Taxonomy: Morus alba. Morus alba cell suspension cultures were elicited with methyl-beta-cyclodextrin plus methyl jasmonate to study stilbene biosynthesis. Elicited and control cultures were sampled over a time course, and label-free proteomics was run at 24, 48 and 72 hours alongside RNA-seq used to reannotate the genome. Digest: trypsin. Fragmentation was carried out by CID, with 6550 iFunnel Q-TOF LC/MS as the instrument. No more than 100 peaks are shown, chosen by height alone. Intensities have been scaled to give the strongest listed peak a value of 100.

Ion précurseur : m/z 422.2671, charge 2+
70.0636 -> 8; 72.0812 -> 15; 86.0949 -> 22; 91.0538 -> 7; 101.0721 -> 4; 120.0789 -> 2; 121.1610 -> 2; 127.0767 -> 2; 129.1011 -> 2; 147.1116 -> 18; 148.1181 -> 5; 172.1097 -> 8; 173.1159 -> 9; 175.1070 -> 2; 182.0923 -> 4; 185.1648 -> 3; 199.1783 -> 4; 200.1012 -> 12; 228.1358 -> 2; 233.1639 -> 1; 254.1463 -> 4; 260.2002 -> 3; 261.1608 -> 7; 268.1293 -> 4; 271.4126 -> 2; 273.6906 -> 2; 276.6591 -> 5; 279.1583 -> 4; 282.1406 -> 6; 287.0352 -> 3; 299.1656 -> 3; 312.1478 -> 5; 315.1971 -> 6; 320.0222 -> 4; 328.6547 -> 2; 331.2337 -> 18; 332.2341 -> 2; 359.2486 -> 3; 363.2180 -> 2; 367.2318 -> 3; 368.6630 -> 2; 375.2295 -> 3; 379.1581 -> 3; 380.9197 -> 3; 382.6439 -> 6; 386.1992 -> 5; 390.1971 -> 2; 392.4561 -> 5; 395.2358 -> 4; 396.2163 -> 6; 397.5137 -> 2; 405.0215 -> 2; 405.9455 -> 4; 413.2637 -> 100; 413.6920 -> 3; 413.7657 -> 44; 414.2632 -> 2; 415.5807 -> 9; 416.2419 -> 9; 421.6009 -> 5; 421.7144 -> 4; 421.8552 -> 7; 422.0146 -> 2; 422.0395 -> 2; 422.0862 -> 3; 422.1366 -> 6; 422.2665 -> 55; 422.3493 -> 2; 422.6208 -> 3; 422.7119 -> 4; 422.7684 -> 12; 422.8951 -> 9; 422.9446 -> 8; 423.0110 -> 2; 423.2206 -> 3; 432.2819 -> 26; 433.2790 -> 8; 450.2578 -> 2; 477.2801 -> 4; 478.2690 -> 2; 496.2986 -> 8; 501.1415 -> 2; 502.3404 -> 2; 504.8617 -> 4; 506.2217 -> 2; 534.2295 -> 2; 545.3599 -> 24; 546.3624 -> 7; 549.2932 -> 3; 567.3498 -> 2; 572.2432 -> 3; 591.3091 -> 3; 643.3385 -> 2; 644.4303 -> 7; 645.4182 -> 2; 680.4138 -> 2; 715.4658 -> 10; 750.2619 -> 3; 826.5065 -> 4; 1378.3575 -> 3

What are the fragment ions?
147.1116 y1 +K, 260.2002 y2 +I, 331.2337 y3 +A, 432.2819 y4 +T, 545.3599 y5 +L, 644.4303 y6 +V, 715.4658 y7 +A, 200.1012 b2 +QA, 299.1656 b3 +V, 129.1011 y1-H2O, 182.0923 b2-H2O, 282.1406 b3-NH3, 101.0721 a1, 172.1097 a2, 413.2637 prec-H2O 2+, 422.2665 prec 2+, 72.0812 imm. V, 86.0949 imm. L/I, 332.2341 y3 M+1, 413.7657 prec-H2O 2+ M+1, 414.2632 prec-H2O 2+ M+2, 546.3624 y5 M+1

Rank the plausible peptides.
QAVLTAIK
Confidence in the match: 99%

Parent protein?
Putative NAD(P)H-dependent oxidoreductase 1 (L484_012247, W9RMY9, Morus notabilis), residues 37 to 44.